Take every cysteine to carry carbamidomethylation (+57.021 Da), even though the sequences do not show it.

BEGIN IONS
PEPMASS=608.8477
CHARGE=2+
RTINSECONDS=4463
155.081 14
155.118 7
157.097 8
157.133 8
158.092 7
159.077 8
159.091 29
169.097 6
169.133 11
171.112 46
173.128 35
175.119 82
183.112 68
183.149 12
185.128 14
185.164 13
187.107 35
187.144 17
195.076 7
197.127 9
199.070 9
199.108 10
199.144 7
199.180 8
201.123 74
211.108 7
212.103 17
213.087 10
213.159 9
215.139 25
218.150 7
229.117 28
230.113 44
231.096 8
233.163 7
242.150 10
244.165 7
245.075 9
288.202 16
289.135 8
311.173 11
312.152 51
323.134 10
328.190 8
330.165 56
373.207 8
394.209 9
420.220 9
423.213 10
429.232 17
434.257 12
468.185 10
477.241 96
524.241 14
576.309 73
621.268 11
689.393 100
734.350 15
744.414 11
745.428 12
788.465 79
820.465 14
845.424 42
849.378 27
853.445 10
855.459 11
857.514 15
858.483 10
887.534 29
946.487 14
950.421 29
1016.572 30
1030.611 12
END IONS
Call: unknown

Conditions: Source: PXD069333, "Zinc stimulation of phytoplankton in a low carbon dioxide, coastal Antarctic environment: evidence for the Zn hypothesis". Shipboard incubation experiments with natural coastal Antarctic phytoplankton communities tested whether zinc, iron and vitamin B12 limit growth. Seawater was amended with iron, zinc, B12, combinations, or the iron chelator desferrioxamine B, and the biomass was analysed by metaproteomics to detect zinc and iron stress proteins. Proteolysis was carried out with trypsin. The instrument used was Orbitrap Fusion.